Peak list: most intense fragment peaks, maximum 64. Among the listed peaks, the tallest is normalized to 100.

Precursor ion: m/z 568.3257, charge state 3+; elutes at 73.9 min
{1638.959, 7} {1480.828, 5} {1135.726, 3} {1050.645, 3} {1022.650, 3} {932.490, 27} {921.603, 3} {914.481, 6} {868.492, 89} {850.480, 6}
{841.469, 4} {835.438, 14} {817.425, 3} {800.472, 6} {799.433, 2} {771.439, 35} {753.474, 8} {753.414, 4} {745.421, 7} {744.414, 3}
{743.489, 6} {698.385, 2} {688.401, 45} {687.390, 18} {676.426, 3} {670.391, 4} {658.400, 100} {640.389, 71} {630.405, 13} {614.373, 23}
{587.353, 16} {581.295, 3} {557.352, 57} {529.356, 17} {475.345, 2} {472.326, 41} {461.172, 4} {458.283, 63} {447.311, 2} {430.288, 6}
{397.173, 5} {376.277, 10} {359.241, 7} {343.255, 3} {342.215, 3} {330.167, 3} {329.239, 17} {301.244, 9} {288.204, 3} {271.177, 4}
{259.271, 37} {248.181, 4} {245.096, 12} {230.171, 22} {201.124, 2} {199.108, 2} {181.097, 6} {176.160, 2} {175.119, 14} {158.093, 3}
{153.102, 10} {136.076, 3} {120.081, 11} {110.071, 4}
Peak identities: y1 175.119, y2 288.204, y3 359.241, y4 472.326, y5 587.353, y6 688.401, y7 835.438, y8 932.490, b1 329.239, b2 458.283, b3 557.352, b4 658.400, y1-NH3 158.093, y2-NH3 271.177, y3-NH3 342.215, y6-H2O 670.391, y7-CH4SO 771.439, y7-H2O 817.425, y8-CH4SO 868.492, y8-H2O 914.481, b4-H2O 640.389, b5-H2O 753.474, a1 301.244, a2 430.288, a3 529.356, a4 630.405, internal-VT 201.124, internal-PM[+15.9949] 245.096, internal-EVT 330.167, internal-PM[+15.9949]TD 461.172, whole tag 230.171
Candidate peptides:
#1 [+229.1629]-VEVTIPM[+15.9949]TDLALR: very high
Mods: a TMT 6/10/11-plex tag on the N-terminus and oxidation on M7 | Monoisotopic mass: 1701.9538 Da | Precursor error: +0.9 ppm | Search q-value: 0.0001 | Protein match: Ribosome hibernation promotion factor (yvyD, P28368) | Protein positions: 53-65 | Observed mass: 1701.955 Da

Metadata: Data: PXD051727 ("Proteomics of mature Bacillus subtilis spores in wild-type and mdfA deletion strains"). Biological source: Bacillus subtilis PY79. The enzyme used for digestion was trypsin. The mass spectrometer used for acquisition was Orbitrap Fusion.